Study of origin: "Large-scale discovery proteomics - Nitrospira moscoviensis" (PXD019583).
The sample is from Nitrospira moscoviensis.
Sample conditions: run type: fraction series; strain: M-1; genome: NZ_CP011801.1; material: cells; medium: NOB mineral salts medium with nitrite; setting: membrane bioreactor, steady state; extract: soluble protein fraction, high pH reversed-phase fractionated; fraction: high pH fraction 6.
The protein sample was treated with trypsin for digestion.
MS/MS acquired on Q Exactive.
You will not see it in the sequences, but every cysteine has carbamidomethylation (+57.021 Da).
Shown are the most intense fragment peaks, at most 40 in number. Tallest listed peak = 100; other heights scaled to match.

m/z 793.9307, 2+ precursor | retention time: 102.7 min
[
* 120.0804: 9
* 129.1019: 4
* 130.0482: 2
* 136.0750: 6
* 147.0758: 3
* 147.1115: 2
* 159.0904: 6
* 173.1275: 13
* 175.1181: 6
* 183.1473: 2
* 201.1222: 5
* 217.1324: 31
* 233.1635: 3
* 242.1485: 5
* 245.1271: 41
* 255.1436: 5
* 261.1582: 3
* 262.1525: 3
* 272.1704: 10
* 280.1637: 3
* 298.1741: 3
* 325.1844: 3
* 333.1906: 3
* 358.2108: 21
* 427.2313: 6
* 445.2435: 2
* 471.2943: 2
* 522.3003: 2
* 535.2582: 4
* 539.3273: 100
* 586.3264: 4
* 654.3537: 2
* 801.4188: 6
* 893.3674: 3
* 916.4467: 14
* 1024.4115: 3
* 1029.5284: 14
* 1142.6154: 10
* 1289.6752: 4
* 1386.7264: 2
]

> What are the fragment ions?
175.1181: y1; 272.1704: y2; 539.3273: y5; 654.3537: y6; 801.4188: y7; 916.4467: y8; 1029.5284: y9; 1142.6154: y10; 1289.6752: y11; 1386.7264: y12; 201.1222: b2; 298.1741: b3; 445.2435: b4; 255.1436: y2-NH3; 522.3003: y5-NH3; 280.1637: b3-H2O; 427.2313: b4-H2O; 173.1275: a2; 217.1324: internal PF-CO; 233.1635: internal FL-CO; 245.1271: internal PF; 261.1582: internal FL; 358.2108: internal LPF; 471.2943: internal LPFL; 120.0804: immonium F

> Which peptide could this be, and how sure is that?
SLPFLLDFDPGLPR
Confidence: very strong